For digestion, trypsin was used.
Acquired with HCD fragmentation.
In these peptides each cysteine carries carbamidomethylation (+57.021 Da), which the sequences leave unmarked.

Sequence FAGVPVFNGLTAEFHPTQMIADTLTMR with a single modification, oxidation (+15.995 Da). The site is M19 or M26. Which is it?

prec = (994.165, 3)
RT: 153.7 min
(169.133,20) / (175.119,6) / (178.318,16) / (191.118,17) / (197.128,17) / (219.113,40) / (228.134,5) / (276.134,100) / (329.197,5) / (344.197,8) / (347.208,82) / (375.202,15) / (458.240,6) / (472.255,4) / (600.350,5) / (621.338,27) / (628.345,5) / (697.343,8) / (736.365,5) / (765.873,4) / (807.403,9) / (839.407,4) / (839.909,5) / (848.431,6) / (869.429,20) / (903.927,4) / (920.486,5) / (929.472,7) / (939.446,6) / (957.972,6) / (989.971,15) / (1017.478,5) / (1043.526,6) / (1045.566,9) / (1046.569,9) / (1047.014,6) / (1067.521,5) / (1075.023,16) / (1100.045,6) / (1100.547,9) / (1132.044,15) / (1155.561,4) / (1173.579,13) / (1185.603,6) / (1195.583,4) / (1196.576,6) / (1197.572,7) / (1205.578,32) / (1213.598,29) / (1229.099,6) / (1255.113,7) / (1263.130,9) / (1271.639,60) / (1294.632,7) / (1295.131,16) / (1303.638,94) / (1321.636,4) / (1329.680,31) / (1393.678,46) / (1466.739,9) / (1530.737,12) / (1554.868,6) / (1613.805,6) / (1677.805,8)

The residue carrying it is M19: FAGVPVFNGLTAEFHPTQM(ox)IADTLTMR. What is seen for y5 at 621.338, y7 at 807.403 and y8 at 920.486 fits M19 and does not fit M26.

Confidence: 0.99
What each peak is: 175.119 y1 | 621.338 y5 | 736.365 y6 | 807.403 y7 | 920.486 y8 | 1067.521 y9 | 1195.583 y10 | 1393.678 y12 | 697.343 y12^2+ | 1530.737 y13 | 765.873 y13^2+ | 1677.805 y14 | 839.407 y14^2+ | 903.927 y15^2+ | 939.446 y16^2+ | 989.971 y17^2+ | 1075.023 y19^2+ | 1132.044 y20^2+ | 1205.578 y21^2+ | 1255.113 y22^2+ | 1303.638 y23^2+ | 219.113 b2 | 276.134 b3 | 375.202 b4 | 472.255 b5 | 1329.680 y12-CH4SO | 1466.739 y13-CH4SO | 1613.805 y14-CH4SO | 957.972 y17-CH4SO^2+ | 1100.045 y20-CH4SO^2+ | 1173.579 y21-CH4SO^2+ | 1196.576 y21-H2O^2+ | 1271.639 y23-CH4SO^2+ | 1294.632 y23-H2O^2+ | 1295.131 y23-NH3^2+ | 191.118 a2 | 347.208 a4 | 169.133 int(VP-CO) | 197.128 int(VP) | 228.134 int(AGV) | 344.197 int(PVF) | 458.240 int(PVFN) | 628.345 int(PVFNGL) | 839.909 y14^2+ M+1 | 1100.547 y20-CH4SO^2+ M+1